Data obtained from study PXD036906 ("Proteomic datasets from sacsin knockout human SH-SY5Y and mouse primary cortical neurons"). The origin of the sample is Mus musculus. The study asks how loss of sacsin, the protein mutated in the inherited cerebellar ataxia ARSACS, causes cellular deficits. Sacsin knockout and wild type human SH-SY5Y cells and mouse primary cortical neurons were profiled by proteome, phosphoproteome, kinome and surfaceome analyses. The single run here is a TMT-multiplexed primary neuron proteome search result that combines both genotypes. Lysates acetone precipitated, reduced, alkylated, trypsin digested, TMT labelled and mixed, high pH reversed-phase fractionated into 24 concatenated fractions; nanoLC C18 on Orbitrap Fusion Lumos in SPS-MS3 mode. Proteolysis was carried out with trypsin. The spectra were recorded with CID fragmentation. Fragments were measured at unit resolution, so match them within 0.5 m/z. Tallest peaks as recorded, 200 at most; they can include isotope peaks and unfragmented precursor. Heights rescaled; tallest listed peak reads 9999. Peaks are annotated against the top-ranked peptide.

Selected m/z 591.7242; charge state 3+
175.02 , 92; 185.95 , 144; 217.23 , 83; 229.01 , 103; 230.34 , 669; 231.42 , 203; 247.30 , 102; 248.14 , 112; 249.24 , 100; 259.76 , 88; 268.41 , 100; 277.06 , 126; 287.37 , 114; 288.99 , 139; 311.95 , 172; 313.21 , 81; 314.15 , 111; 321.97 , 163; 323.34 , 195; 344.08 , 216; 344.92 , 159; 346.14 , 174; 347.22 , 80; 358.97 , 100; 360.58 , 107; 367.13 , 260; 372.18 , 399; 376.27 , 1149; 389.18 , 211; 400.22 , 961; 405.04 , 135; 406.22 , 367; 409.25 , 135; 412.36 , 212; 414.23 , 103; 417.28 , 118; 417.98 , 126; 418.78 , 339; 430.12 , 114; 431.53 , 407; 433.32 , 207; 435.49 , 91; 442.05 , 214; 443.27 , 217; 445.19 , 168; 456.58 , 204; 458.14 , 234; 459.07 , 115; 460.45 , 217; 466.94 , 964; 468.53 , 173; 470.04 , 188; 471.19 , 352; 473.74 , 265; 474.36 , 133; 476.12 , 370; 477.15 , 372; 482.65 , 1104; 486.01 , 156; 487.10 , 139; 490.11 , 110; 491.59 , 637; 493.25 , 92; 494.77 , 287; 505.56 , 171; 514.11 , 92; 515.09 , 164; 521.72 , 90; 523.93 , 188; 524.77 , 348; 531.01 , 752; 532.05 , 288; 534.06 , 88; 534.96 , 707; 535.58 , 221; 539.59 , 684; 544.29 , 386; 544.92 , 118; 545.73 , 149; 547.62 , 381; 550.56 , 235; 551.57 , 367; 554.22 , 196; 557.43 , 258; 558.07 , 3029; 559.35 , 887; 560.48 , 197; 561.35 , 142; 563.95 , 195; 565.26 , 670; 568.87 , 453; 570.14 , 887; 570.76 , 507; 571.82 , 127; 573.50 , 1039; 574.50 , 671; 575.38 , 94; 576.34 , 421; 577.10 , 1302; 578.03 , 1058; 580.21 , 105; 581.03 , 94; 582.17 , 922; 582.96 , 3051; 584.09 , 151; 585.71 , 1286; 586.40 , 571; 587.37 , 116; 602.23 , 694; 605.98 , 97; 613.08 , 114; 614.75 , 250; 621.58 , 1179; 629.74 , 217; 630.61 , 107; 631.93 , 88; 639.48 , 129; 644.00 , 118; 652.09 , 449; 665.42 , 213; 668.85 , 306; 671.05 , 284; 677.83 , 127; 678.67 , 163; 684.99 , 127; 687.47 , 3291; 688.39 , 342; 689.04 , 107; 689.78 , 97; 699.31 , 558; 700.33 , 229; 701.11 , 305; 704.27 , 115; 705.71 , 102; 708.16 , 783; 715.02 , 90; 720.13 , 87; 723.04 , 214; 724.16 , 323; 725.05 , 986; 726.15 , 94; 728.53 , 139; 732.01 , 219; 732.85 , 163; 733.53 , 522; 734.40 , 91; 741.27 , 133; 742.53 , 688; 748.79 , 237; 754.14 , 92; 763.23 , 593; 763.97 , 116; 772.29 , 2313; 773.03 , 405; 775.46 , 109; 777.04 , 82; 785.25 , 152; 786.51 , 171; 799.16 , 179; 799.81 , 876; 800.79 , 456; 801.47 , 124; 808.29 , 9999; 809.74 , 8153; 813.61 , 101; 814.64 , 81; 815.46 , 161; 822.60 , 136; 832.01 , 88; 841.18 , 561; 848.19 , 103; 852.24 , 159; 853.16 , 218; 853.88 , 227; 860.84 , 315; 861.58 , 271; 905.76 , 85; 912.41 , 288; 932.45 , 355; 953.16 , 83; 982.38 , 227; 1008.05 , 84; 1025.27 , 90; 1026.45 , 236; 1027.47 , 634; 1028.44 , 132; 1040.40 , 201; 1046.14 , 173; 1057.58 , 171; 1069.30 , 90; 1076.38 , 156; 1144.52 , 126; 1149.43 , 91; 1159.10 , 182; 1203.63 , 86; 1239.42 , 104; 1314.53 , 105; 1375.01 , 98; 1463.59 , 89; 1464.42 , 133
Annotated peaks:
y1 376.27
b5++ 400.22
b3 558.07
parent-H2O+++ 585.71
y3 861.58
Leading candidate: (+229.16)-QTVLQLK(+229.16)QK(+229.16) (85%); something unlisted (15%)
Molecular formula: C72[13C]12H148N17[15N]3O20
Theoretical neutral mass: 1772.1492 Da
Intensity explained: 8%
Bond coverage: 4 of 8
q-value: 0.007
Taxon: Mus musculus
Observed mass: 1772.151 Da
Residues whose order the peaks leave open: Q1-V3, L4-Q5, K7-Q8